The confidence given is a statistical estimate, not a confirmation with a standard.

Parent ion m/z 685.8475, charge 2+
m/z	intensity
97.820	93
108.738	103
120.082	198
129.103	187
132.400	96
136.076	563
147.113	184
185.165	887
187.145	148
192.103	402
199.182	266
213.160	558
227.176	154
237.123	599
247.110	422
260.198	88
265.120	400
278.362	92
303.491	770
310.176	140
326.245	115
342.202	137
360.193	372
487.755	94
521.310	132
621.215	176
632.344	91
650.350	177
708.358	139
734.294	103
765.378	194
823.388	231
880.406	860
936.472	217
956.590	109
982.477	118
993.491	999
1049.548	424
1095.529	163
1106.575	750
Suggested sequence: YTILDDENFLK
ID confidence: 0.99
Also possible: n/a
Chemical formula: C63H95N13O21
Calculated monoisotopic mass: 1369.6765 Da
Share of listed intensity explained: 57%
Cleavages seen: 8 of 10
Protein match: Flavin-containing monooxygenase (Fmo2, Q95V23)
Taxon: Drosophila melanogaster
Precursor neutral mass: 1369.680 Da
Residues whose order the peaks leave open: Y1-T2, N8-F9
Fragment ions: 120.08 imm(F); 129.10 y1-18; 136.08 imm(Y); 147.11 y1; 199.18 int(IL-28); 227.18 int(IL); 237.12 a2; 247.11 b2-18; 260.20 y2; 265.12 b2; 342.20 int(ILD); 360.19 b3-18; 521.31 y4; 632.34 y5-18; 650.35 y5; 765.38 y6; 880.41 y7; 993.49 y8; 1106.58 y9

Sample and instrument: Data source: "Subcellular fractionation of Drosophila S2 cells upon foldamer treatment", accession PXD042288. Origin (species): Drosophila melanogaster. Experimental condition: material: cultured cells; medium: Schneider's Drosophila medium; time: 48 h. Proteins were digested with trypsin. The peptide ions were fragmented by HCD; the mass spectrometer was Q Exactive HF.